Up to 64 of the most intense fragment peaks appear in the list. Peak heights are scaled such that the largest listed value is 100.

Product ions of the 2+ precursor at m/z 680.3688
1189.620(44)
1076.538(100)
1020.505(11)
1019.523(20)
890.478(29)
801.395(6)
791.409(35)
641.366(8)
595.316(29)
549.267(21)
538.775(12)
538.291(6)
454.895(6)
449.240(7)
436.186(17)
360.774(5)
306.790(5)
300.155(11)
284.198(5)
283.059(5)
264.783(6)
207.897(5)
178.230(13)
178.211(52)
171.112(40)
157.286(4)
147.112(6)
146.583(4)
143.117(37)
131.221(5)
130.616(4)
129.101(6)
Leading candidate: AVLGEVK[+114.0429]LC[+57.0215]EK (firm, 99%)
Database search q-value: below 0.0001
From protein: Elongation factor 1-gamma (EEF1G, P26641)
Protein positions: 202-212
Species: Homo sapiens
Neutral mass: 1358.723 Da
Residues the ladder does not order: A1-V2, C9-E10
Peak assignments:
1189.620(44) <y(9)>
1076.538(100) <y(8)>
1020.505(11) <?>
1019.523(20) <y(7)>
890.478(29) <y(6)>
801.395(6) <?>
791.409(35) <y(5)>
641.366(8) <?>
595.316(29) <y(9)++>
549.267(21) <y(4)>
538.775(12) <y(8)++>
538.291(6) <?>
454.895(6) <?>
449.240(7) <?>
436.186(17) <y(3)>
360.774(5) <?>
306.790(5) <?>
300.155(11) <internal LGE>
284.198(5) <b(3)>
283.059(5) <?>
264.783(6) <?>
207.897(5) <?>
178.230(13) <?>
178.211(52) <?>
171.112(40) <b(2)>
157.286(4) <?>
147.112(6) <y(1)>
146.583(4) <?>
143.117(37) <a(2)>
131.221(5) <?>
130.616(4) <?>
129.101(6) <y(1)-H2O>

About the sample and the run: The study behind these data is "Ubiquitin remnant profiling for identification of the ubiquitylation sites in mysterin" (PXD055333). Sample organism: Homo sapiens. Sample details: strain: HEK293T; material: cells; genotype: mysterin ATPase mutant (K2426A/K2775A) overexpression; extract: K-ε-GG ubiquitin remnant peptide enrichment. The digesting enzyme was trypsin. Acquisition: HCD on Orbitrap Fusion Lumos.